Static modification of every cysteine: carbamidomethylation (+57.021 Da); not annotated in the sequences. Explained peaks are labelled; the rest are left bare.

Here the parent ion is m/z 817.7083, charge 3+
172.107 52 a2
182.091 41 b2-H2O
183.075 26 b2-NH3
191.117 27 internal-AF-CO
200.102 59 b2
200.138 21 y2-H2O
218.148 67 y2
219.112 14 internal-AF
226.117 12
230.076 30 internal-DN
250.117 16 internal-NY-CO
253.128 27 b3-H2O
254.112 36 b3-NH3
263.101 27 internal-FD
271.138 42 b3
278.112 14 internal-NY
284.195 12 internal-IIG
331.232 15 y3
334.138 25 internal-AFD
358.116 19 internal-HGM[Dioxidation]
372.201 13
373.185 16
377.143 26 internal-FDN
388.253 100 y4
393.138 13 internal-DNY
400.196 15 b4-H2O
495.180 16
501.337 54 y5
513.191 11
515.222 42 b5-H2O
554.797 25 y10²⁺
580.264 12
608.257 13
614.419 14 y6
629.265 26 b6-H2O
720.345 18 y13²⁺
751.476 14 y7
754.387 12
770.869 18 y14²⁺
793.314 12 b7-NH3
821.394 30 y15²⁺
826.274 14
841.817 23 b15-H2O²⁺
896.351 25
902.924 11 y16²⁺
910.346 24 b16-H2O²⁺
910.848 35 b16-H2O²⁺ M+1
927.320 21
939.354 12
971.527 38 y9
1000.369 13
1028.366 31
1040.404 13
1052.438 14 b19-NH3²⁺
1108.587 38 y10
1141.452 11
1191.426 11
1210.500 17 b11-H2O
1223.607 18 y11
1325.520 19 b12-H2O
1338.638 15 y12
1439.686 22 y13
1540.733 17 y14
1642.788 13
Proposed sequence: QAAFDNYTTTDDHGM[Dioxidation]HIIGLAK
ID confidence: fairly confident, 85%
Theoretical neutral mass: 2450.1172 Da | Intensity explained: 83% | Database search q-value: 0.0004 | Protein match: Aminopeptidase (Fjoh_1152, A5FKT5)

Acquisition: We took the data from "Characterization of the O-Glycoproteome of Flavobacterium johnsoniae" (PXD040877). In terms of species, the sample is from Flavobacterium johnsoniae UW101. The digesting enzyme was trypsin. Data acquired on Orbitrap Fusion Lumos.